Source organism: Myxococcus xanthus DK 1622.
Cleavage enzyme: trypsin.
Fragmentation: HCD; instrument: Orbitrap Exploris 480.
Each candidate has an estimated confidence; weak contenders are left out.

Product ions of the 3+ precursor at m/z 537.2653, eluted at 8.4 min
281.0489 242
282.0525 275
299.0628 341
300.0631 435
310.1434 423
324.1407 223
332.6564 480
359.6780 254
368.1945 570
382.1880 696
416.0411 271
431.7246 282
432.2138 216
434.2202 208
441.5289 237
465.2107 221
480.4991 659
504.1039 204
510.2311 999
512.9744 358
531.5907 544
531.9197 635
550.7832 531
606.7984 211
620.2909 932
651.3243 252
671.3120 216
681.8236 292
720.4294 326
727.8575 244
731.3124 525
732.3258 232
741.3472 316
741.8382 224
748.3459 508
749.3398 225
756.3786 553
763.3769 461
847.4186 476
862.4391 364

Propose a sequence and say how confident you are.
KDEHPGVVQGEADTK
Reliability: 0.99
Lower-ranked matches: -

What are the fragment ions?
434.2202 -> y4, 620.2909 -> y6, 748.3459 -> y7, 847.4186 -> y8, 550.7832 -> y11²⁺, 741.3472 -> y14²⁺, 510.2311 -> b4, 332.6564 -> b6²⁺, 763.3769 -> b7, 382.1880 -> b7²⁺, 862.4391 -> b8, 431.7246 -> b8²⁺, 681.8236 -> b13²⁺, 731.3124 -> y7-NH3, 324.1407 -> b6-NH3²⁺, 531.5907 -> p-NH3³⁺

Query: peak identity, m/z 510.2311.
The ion observed at m/z 510.2311 is b4. It represents the first 4 residues (KDEH), charge 1+.